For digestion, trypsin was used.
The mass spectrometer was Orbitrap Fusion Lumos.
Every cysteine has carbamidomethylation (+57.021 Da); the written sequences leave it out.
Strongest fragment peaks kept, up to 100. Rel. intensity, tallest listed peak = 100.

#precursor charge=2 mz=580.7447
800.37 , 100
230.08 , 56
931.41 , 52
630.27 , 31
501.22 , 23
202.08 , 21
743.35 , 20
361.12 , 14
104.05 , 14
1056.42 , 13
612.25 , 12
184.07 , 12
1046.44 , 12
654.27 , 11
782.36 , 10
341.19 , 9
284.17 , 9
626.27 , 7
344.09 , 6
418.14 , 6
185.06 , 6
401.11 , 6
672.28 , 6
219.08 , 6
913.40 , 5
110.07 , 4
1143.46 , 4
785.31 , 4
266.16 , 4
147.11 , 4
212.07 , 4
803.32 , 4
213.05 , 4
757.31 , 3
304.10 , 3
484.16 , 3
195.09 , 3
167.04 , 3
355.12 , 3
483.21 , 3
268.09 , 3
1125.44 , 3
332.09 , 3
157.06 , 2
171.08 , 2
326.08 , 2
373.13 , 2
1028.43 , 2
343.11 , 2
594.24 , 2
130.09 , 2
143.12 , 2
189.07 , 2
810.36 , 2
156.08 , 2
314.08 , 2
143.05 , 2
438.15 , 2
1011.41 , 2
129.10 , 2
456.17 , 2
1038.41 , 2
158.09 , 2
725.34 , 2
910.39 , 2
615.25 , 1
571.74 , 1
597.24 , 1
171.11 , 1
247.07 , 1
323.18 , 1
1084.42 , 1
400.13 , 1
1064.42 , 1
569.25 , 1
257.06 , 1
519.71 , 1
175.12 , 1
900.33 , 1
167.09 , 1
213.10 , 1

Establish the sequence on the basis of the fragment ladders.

The neutral mass is 1159.475 Da for the 2+ precursor at m/z 580.7447.

y series, read from the C-terminus, beginning at water plus a proton (19.018):
y1 147.11: +128.09 = K
y2 284.17: +137.06 = H
y3 341.19: +57.02 = G
y4 501.22: +160.03 = C(+57.02)
y5 630.27: +129.05 = E
y6 743.35: +113.08 = L/I
y7 800.37: +57.02 = G
y8 931.41: +131.04 = M
y9 1046.44: +115.03 = D
Interval from the last y ion to the full peptide (MH+): 114.04 = N

Stepping through the b ions from the N-terminus, beginning from a proton (1.007):
b2 230.08: +229.07 = tentatively D + N, order unknown
b3 361.12: +131.04 = M
b4 418.14: +57.02 = G

The match is NDMGLECGHK (calculated mass 1159.475 Da). The ladders do not distinguish L from I.

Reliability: 0.99
Fragment annotation: 147.11 y(1), 284.17 y(2), 341.19 y(3), 501.22 y(4), 630.27 y(5), 743.35 y(6), 800.37 y(7), 931.41 y(8), 1046.44 y(9), 230.08 b(2), 361.12 b(3), 418.14 b(4), 129.10 y(1)-18, 130.09 y(1)-17, 266.16 y(2)-18, 323.18 y(3)-18, 483.21 y(4)-18, 612.25 y(5)-18, 725.34 y(6)-18, 782.36 y(7)-18, 913.40 y(8)-18, 1028.43 y(9)-18, 212.07 b(2)-18, 213.05 b(2)-17, 343.11 b(3)-18, 344.09 b(3)-17, 400.13 b(4)-18, 401.11 b(4)-17, 202.08 a(2), 571.74 parent-18^2+, 143.12 GL-28 internal, 167.09 GH-28 internal, 171.11 GL internal, 189.07 MG internal, 195.09 GH internal, 219.08 DM-28 internal, 247.07 DM internal, 304.10 DMG internal, 355.12 CGH internal, 484.16 ECGH internal, 104.05 imm. M, 110.07 imm. H